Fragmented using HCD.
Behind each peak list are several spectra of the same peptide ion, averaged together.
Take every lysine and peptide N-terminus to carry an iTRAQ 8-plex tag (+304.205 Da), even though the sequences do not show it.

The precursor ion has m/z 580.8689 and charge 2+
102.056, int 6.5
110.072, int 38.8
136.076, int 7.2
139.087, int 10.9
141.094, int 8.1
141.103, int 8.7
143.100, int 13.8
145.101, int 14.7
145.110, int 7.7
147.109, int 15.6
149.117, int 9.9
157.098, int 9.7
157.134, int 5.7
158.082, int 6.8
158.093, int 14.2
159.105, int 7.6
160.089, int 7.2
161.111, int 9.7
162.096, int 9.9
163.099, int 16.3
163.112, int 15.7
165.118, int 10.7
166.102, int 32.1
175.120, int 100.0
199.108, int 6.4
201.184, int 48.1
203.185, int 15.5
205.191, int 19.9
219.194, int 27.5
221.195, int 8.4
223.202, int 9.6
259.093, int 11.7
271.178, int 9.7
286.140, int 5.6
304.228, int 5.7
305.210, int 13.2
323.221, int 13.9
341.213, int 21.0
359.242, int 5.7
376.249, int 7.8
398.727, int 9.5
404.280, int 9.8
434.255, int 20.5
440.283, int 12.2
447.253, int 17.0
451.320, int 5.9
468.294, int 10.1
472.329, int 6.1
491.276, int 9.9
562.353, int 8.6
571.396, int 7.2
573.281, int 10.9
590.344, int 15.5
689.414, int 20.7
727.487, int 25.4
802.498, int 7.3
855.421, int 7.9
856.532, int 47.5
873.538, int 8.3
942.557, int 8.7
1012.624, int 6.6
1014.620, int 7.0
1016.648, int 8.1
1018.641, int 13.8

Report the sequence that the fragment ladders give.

Taking the precursor at m/z 580.8689 with its charge of 2+, we get a neutral mass of 1159.723 Da.

y ladder (C-terminus first), start = water + proton (19.018):
y1 175.120: +156.102 = R
y3 359.242: +184.122 = perhaps A + L/I (order unknown)
y4 472.329: +113.087 = L/I
y5 571.396: +99.067 = V
y(n) 727.487: +156.091 = perhaps R, or G + V (order unknown)
What is left from the last y ion to MH+: 433.24 = E with the terminal +304.21

b ladder as read from the N-terminus, with a proton (1.007) as the base:
b1 434.255: +433.248 = E with the terminal +304.21
b2 491.276: +57.021 = G
b3 590.344: +99.068 = V
b4 689.414: +99.070 = V
b5 802.498: +113.084 = L/I
b6 873.538: +71.040 = A
(MH+ - H2O) less the final b ion: 269.18 = perhaps L/I + R (order unknown)

Joining the ladders at b 873.538 and y 175.120: 113.08 = L/I

The match is the peptide EGVVIAIR. Its calculated mass is 1159.723 Da. Telling L from I takes more than these masses.

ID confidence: very strong
Fragment matches: 102.056 immonium E; 158.093 y1-NH3; 175.120 y1; 271.178 y2-NH3; 305.210 intact tag; 359.242 y3; 434.255 b1; 472.329 y4; 491.276 b2; 562.353 a3; 571.396 y5; 590.344 b3; 689.414 b4; 727.487 y7; 802.498 b5; 873.538 b6